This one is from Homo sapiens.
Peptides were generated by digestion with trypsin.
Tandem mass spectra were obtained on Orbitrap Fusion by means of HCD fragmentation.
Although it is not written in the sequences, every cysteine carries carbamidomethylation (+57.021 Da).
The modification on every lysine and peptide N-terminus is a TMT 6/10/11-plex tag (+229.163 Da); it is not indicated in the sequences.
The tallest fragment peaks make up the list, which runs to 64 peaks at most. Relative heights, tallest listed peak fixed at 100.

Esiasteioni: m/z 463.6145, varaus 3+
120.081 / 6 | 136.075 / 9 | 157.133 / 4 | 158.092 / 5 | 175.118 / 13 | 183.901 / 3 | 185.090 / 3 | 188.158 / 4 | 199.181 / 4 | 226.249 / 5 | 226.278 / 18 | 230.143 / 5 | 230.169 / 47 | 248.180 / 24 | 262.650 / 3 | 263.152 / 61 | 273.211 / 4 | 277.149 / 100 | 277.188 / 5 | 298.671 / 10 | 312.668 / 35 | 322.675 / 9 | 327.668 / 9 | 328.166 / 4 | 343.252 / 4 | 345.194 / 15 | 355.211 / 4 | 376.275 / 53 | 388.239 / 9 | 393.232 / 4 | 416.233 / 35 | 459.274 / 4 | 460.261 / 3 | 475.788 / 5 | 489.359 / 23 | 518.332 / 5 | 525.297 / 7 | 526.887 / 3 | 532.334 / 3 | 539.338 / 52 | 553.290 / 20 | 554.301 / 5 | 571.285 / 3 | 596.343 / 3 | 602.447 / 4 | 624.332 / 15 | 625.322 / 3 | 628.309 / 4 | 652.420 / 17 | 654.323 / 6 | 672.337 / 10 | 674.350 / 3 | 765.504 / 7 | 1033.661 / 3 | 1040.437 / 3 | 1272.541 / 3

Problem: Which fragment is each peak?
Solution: 376.275 -> y1 +K | 539.338 -> y2 +Y | 652.420 -> y3 +I | 765.504 -> y4 +L | 345.194 -> b1 +D | 416.233 -> b2 +A | 553.290 -> b3 +H | 277.149 -> b3²⁺ | 624.332 -> b4 +A | 312.668 -> b4²⁺ | 388.239 -> a2 | 525.297 -> a3 | 136.075 -> imm. Y | 230.169 -> whole tag

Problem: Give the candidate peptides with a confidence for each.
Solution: {"DAHALIYK": 0.99}